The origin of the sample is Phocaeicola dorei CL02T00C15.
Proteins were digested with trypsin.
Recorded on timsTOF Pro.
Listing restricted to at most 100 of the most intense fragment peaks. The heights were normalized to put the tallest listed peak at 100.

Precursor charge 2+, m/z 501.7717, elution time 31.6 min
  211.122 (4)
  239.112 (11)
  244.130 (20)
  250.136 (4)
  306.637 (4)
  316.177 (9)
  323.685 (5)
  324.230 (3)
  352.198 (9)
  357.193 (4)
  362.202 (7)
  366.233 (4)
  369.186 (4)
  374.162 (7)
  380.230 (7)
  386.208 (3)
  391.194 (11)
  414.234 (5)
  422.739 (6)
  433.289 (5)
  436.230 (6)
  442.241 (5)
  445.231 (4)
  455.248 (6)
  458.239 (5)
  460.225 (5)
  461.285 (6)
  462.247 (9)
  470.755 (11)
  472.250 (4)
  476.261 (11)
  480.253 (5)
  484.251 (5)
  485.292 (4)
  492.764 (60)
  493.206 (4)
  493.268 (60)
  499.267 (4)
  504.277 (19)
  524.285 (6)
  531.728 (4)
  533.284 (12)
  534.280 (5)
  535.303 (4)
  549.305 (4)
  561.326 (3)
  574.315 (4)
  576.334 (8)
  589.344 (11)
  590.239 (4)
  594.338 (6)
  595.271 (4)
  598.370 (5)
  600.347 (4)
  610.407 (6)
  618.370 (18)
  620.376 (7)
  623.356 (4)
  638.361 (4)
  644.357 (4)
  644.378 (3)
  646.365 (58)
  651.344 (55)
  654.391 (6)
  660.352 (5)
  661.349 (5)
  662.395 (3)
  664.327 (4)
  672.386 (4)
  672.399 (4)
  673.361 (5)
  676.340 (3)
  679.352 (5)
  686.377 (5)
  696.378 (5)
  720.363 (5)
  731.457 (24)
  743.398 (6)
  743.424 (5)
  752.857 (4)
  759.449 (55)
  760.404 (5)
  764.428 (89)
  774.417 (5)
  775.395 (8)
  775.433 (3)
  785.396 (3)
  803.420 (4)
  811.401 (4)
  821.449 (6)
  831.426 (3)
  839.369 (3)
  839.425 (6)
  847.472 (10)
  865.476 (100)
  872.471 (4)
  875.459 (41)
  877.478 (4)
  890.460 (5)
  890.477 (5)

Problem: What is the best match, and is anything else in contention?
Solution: HTLFITDR (very high)

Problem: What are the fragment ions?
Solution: 391.194 -> y3 +TDR | 504.277 -> y4 +I | 651.344 -> y5 +F | 764.428 -> y6 +L | 865.476 -> y7 +T | 239.112 -> b2 +HT | 352.198 -> b3 +L | 499.267 -> b4 +F | 250.136 -> b4++ | 374.162 -> y3-NH3 | 244.130 -> y4-NH3++ | 847.472 -> y7-H2O | 594.338 -> b5-H2O | 211.122 -> a2 | 492.764 -> p-H2O++ | 493.268 -> p-H2O++ isotope

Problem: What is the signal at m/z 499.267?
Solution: You are looking at b4 at m/z 499.267, which corresponds to the first 4 residues (HTLF), charge 1+.

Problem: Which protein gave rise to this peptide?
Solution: Lipoprotein (RVH45_23635, A0AAE4LYW5), residues 668 to 675; number of other genes with the same peptide: 9.

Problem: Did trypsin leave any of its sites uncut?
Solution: Zero missed sites.

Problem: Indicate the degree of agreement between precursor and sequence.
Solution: The deviation from the calculated m/z of 501.7720 is -0.6 ppm.